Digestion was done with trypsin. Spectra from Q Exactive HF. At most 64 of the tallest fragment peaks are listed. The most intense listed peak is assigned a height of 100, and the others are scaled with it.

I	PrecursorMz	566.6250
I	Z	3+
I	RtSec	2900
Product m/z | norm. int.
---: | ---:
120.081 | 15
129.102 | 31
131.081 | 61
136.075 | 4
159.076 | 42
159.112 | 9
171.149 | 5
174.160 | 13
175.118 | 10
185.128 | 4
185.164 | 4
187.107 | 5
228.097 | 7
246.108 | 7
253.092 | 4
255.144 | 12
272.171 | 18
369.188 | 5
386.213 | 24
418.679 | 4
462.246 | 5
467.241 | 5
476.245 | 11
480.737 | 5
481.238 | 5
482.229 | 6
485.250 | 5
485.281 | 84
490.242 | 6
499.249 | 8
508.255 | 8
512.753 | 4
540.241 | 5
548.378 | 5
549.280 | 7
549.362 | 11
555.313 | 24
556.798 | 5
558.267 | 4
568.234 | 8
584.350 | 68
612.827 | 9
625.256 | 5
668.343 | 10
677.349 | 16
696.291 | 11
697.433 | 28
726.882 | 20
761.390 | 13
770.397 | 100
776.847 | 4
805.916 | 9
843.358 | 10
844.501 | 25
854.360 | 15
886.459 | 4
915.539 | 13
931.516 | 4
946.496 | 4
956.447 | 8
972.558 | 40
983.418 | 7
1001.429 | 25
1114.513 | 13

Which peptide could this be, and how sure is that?
SASVEDHGAFLVVNPR (prob. 99%)

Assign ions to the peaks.
175.118 y1+; 272.171 y2+; 386.213 y3+; 485.281 y4+; 584.350 y5+; 697.433 y6+; 844.501 y7+; 915.539 y8+; 972.558 y9+; 555.313 y10++; 612.827 y11++; 677.349 y12++; 726.882 y13++; 770.397 y14++; 805.916 y15++; 159.076 b2+; 246.108 b3+; 854.360 b9+; 1001.429 b10+; 1114.513 b11+; 255.144 y2-NH3+; 369.188 y3-NH3+; 668.343 y12-H2O++; 761.390 y14-H2O++; 228.097 b3-H2O+; 418.679 b9-H2O++; 983.418 b10-H2O+; 131.081 a2+; 159.112 internal SV-CO; 187.107 internal SV; 253.092 internal DH; 120.081 Imm-F

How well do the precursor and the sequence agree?
Error in ppm: -0.1 (calculated m/z 566.6250).

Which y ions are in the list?
y1, y2, y3, y4, y5, y6, y7, y8, y9, y10, y11, y12, y13, y14 and y15.

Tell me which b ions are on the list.
b2, b3, b9, b10 and b11.